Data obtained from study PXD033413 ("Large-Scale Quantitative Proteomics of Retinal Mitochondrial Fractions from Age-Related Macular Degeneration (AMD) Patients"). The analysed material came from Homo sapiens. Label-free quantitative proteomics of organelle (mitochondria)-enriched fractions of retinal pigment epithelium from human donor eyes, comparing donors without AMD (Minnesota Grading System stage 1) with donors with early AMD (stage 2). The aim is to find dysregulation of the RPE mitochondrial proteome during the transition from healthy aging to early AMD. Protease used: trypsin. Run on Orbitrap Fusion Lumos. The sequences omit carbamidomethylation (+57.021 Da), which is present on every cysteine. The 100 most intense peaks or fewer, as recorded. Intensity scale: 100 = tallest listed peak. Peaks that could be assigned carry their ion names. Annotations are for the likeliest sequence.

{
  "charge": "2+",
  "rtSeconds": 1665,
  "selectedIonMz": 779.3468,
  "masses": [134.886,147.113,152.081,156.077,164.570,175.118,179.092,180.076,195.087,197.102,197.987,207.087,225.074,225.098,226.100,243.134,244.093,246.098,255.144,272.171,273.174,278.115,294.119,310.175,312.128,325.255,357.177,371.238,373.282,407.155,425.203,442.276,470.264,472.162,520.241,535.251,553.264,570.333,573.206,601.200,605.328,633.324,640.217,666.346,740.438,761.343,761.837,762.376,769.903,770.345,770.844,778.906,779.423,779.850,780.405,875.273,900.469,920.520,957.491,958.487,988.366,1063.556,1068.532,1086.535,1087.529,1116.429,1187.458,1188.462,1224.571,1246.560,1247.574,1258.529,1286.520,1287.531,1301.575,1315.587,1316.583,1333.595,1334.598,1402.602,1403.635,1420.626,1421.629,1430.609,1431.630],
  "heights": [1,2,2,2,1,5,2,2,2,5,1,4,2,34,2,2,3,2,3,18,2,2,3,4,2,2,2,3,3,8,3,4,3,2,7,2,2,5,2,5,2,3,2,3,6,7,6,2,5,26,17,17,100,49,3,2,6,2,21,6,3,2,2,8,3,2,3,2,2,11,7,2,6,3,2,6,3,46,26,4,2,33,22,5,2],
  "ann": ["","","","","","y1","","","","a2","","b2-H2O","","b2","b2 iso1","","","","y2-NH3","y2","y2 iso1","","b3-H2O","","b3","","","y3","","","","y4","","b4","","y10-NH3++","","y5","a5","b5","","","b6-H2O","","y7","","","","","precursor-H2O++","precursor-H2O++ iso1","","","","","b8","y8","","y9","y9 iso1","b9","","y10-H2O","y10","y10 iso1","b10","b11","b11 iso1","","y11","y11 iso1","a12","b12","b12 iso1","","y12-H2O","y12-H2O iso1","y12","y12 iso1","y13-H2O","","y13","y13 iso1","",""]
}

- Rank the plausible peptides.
  HSSCEGCGLQAVPR [firm]

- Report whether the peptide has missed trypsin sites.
  It has none.

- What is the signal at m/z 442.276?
  The ion observed at m/z 442.276 is y4. It represents the last 4 residues (AVPR), charge 1+.

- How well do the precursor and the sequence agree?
  The calculated value is m/z 779.3485, and the resulting error is -2.1 ppm.